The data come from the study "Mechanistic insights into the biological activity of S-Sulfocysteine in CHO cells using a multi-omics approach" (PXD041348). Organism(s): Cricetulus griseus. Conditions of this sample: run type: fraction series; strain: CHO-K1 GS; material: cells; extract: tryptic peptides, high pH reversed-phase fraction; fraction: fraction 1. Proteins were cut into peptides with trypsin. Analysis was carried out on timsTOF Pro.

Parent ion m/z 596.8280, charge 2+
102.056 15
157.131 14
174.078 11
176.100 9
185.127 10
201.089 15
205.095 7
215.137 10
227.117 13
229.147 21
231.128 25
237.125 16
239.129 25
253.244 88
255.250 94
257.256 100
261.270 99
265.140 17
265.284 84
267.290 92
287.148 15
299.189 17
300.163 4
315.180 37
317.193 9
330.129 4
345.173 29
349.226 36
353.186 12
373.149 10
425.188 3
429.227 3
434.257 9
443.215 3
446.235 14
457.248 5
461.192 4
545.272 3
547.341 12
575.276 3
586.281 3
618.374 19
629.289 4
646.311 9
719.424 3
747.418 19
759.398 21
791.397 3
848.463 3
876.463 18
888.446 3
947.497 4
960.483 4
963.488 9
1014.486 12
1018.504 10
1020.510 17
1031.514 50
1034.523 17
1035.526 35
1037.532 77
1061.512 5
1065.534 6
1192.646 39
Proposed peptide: (tmtpro)-ELAEEAAR (0.90)
PTMs: a TMTpro tag on the N-terminus; Precursor mass error: -0.5 ppm; Precursor neutral mass: 1191.641 Da; Residues the ladder does not order: A7-R8
Identified fragments: 1192.646 is parent, 759.398 is y7, 618.374 is b3, 747.418 is b4, 876.463 is b5, 102.056 is imm E, 446.235 is y4, 547.341 is b2, 434.257 is b1, 646.311 is y6, 317.193 is y3, 300.163 is y3-NH3, 629.289 is y6-NH3, 947.497 is b6, 848.463 is a5, 575.276 is y5, 719.424 is a4